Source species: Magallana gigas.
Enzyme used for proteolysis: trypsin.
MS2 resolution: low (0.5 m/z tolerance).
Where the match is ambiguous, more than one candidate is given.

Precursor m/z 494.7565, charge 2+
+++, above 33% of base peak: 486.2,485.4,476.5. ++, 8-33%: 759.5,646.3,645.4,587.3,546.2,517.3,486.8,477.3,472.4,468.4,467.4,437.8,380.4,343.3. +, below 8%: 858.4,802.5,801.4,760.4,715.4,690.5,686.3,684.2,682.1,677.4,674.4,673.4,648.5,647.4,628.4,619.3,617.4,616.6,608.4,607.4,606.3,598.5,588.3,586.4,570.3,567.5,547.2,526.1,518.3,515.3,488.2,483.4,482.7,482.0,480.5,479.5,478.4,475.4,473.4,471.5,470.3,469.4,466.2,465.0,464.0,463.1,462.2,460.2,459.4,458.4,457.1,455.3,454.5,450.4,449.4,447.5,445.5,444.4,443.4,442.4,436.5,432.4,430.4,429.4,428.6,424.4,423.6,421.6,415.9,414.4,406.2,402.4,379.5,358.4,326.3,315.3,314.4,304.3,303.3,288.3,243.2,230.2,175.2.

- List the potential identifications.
  NDLEDVKR
Confidence: 99%

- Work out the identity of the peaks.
  175.2 -> y1, 230.2 -> b2, 303.3 -> y2, 326.3 -> b3-NH3, 343.3 -> b3, 380.4 -> y6(2+), 402.4 -> y3, 437.8 -> y7(2+), 472.4 -> b4, 473.4 -> b4 iso1, 485.4 -> precursor-H2O(2+), 517.3 -> y4, 518.3 -> y4 iso1, 587.3 -> b5, 588.3 -> b5 iso1, 628.4 -> y5-H2O, 646.3 -> y5, 647.4 -> y5 iso1, 686.3 -> b6, 759.5 -> y6, 760.4 -> y6 iso1

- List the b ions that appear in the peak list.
  b2, b3, b4, b5 and b6.